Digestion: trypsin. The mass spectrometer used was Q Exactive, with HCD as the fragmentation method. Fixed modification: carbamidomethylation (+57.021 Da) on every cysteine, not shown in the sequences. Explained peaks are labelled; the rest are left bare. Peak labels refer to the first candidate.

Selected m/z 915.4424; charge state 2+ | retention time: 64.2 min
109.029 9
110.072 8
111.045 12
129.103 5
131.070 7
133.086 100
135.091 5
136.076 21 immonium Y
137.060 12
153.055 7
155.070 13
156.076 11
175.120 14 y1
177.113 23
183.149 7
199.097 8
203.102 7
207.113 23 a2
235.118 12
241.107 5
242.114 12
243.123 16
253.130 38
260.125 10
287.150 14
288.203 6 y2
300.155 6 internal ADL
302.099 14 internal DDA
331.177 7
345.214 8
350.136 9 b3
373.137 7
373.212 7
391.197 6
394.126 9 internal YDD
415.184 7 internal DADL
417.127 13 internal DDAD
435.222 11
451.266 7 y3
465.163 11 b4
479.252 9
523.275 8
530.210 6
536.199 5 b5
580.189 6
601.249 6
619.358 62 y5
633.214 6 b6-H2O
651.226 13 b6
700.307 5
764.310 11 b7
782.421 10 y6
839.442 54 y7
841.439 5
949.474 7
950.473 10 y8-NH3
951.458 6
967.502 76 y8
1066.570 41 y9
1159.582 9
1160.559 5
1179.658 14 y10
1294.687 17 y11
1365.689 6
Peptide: AYDDADLVQGYPAYIR
Confidence: confident, 99%
Molecular formula: C83H120N20O27 | Mass error: +3.9 ppm | Share of listed intensity explained: 50% | Bond coverage: 12 of 15 | Precursor neutral mass: 1828.870 Da | Order not fixed by the main ion series: A1-D3, P12-A13